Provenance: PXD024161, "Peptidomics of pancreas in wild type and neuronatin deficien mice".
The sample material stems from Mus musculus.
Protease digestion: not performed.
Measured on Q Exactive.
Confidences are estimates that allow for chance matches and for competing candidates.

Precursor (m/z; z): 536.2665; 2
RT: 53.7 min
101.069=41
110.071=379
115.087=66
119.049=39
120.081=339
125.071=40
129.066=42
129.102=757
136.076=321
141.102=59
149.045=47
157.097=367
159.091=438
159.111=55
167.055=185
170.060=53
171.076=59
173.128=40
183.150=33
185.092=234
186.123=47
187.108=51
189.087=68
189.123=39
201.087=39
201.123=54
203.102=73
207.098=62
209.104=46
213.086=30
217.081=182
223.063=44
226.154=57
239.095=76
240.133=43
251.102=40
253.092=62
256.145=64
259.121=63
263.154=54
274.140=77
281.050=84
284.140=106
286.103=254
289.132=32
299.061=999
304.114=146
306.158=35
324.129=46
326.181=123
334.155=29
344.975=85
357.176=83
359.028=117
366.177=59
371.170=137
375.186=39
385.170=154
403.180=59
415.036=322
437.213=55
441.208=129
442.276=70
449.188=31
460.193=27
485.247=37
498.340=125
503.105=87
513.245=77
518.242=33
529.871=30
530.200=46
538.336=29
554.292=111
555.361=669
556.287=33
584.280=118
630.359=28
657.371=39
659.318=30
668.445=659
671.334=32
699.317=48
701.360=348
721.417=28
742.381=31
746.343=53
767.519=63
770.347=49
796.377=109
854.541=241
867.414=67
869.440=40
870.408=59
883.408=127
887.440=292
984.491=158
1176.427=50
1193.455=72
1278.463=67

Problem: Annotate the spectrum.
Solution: y2 +AV = 189.12, y3 +H = 326.18, y4 +D = 441.21, y5 +I = 554.29, y6 +F = 701.36, y7 +W = 887.44, y8 +P = 984.49, b2 +SP = 185.09, b3 +W = 371.17, b4 +F = 518.24, b6 +ID = 746.34, b7 +H = 883.41, a2 = 157.10, internal-DHA = 324.13, internal-IDH = 366.18, internal-IDHA = 437.21, internal-FIDH = 513.25, internal-PWFID = 659.32, internal-PWFIDH = 796.38, imm. H = 110.07, imm. F = 120.08, imm. W = 159.09

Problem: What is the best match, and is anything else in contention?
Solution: {"SPWFIDHAV": "99%"}

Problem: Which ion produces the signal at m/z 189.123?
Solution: m/z 189.123 is labelled y2, which refers to the last 2 residues (AV), charge 1+.

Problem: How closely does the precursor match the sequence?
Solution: The mass error is -0.1 ppm, as the calculated m/z is 536.2665.

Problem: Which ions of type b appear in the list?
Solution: b2, b3, b4, b6 and b7.

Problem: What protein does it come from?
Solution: Cathepsin F (Ctsf, Q9R013), residues 403 to 411.